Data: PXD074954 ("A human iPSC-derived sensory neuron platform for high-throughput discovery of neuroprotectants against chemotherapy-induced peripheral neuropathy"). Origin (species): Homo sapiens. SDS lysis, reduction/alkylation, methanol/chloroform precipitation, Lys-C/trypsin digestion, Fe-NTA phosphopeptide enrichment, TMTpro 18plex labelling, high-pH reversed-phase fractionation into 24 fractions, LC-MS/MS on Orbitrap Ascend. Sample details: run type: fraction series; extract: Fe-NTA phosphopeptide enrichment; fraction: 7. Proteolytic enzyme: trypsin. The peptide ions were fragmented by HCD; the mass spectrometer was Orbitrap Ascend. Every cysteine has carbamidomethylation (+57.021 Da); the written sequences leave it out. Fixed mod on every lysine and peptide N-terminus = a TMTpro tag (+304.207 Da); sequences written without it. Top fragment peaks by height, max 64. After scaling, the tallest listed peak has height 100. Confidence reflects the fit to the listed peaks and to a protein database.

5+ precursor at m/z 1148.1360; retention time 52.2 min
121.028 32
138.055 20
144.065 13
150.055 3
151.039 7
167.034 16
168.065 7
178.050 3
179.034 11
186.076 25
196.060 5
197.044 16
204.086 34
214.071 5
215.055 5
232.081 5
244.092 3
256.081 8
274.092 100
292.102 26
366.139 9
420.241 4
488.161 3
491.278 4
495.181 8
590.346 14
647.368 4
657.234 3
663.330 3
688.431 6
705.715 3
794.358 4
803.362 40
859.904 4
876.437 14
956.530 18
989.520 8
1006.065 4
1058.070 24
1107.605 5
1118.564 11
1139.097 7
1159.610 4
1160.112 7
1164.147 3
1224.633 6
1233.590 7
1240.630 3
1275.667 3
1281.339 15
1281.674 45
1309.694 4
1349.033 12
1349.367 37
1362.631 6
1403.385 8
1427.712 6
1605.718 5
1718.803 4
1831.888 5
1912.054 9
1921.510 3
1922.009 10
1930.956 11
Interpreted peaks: HexNAc fragment = 138.055 | HexNAc fragment = 144.065 | HexNAc-2H2O = 168.065 | HexNAc-H2O = 186.076 | HexNAc = 204.086 | EN internal = 244.092 | NeuAc-H2O = 274.092 | NeuAc = 292.102 | HexHexNAc = 366.139 | b1 = 420.241 | EDEN internal = 488.161 | b2 = 491.278 | b3 = 590.346 | b4 = 647.368 | HexHexNAcNeuAc = 657.234 | PTGK internal = 688.431 | b7 = 876.437 | y17++ = 956.530 | b8 = 989.520 | y18++ = 1006.065 | b9 = 1118.564 | y13 = 1224.633 | b10 = 1233.590 | Y0+++ = 1281.339 | Y0+++ 13C = 1281.674 | b20++ = 1309.694 | Y1+++ = 1349.033 | Y1+++ 13C = 1349.367 | b11 = 1362.631 | b13 = 1605.718 | b14 = 1718.803 | b15 = 1831.888 | y17 = 1912.054 | Y0++ = 1921.510 | Y0++ 13C = 1922.009 | b16 = 1930.956
Peptide call: DAVGGGDLEDENELLVPTGKPGLGPGTGQPTSR with O-linked sugar of composition HexNAc2Hex2NeuAc4 (+1894.646 Da); the site is not settled (fairly high)
Observed mass: 5735.644 Da